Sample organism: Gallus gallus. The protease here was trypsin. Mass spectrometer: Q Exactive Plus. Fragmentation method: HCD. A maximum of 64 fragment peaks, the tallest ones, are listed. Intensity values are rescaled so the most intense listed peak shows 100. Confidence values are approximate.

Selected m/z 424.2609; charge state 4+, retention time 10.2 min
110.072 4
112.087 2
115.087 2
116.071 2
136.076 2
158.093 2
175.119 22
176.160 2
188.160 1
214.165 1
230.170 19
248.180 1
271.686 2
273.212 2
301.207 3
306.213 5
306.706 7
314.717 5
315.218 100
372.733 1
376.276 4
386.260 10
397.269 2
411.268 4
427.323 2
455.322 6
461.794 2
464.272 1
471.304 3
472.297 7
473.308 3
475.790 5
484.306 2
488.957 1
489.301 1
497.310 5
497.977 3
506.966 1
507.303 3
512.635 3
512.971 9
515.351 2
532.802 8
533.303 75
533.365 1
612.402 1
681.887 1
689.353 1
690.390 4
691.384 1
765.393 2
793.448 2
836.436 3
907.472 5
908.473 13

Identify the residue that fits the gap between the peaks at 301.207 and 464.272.
Taking the difference yields 163.065, in agreement with tyrosine (Y), residue mass 163.063.

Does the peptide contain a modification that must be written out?
Yes, it is modified: a TMT 6/10/11-plex tag on the N-terminus, a TMT 6/10/11-plex tag on K3 and a TMT 6/10/11-plex tag on K7.

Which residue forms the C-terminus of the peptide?
R, that is, arginine.

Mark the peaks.
175.12 = y1 +R; 315.22 = y3²⁺ +PK[TMT6plex]; 372.73 = y4²⁺ +D; 301.21 = b1 +[TMT6plex]-A; 464.27 = b2 +Y; 411.27 = b3²⁺ +K[TMT6plex]; 475.79 = b4²⁺ +E; 533.30 = b5²⁺ +D; 507.30 = b7³⁺ +PK[TMT6plex]; 158.09 = y1-NH3; 515.35 = y2-NH3; 612.40 = y3-NH3; 306.71 = y3-NH3²⁺; 273.21 = a1; 765.39 = internal YK[TMT6plex]ED; 112.09 = imm. R-NH3; 136.08 = imm. Y; 230.17 = intact tag

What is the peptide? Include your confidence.
[TMT6plex]-AYK[TMT6plex]EDPK[TMT6plex]R
Assignment confidence: 99%

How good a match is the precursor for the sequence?
The calculated m/z equals 424.2606; accordingly, the error equals +0.8 ppm.

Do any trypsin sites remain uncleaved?
Uncut after K3 and K7; total 2.